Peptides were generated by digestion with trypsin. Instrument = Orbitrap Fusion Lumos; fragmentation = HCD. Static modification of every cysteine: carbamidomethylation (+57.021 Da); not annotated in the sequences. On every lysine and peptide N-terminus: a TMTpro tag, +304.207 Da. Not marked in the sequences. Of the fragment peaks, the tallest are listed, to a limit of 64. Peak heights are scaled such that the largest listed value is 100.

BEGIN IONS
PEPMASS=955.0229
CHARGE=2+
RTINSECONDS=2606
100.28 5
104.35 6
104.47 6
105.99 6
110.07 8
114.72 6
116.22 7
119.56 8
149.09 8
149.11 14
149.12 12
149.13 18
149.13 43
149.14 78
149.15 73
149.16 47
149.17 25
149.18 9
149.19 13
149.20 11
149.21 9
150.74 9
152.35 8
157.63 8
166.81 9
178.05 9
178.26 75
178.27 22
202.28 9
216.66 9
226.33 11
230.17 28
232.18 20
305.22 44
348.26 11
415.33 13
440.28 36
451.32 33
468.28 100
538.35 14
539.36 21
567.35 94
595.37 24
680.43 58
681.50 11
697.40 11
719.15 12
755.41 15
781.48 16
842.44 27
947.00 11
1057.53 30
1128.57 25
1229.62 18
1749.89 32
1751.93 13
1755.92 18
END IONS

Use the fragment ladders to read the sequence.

At charge 2+, a precursor m/z of 955.0229 gives a neutral mass of 1908.031 Da.

y-ion ladder, read starting at the C-terminus, from H2O plus a proton (19.018):
y1 451.32: +432.30 = K(+304.21)
y2 538.35: +87.03 = S
y3 595.37: +57.02 = G
y4 755.41: +160.04 = C(+57.02)
y5 842.44: +87.03 = S
y7 1057.53: +215.09 = a gap that fits N + T, or Q + S (order open)
y8 1128.57: +71.04 = A
y9 1229.62: +101.05 = T
Step from the last y ion to MH+: 679.42 = a gap that this step does not resolve

Reading the b ions from the N-terminus, with a proton (1.007) as the start:
b1 468.28: +467.27 = Y with the terminal +304.21
b2 567.35: +99.07 = V
b3 680.43: +113.08 = L/I
b4 781.48: +101.05 = T

These steps get as far as YVLTA{215.09}SCGSK, leaving the gaps open. L = Leu or Ile.

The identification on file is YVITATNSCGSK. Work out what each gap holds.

Gap 215.09 -> TN (215.091)
Whole peptide: calculated 1908.027 Da, measured 1908.031.

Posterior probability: 99%
Fragment ions: 305.22 -> intact tag; 440.28 -> a_1; 451.32 -> y_1; 468.28 -> b_1; 538.35 -> y_2; 539.36 -> a_2; 567.35 -> b_2; 595.37 -> y_3; 680.43 -> b_3; 755.41 -> y_4; 781.48 -> b_4; 842.44 -> y_5; 1057.53 -> y_7; 1128.57 -> y_8; 1229.62 -> y_9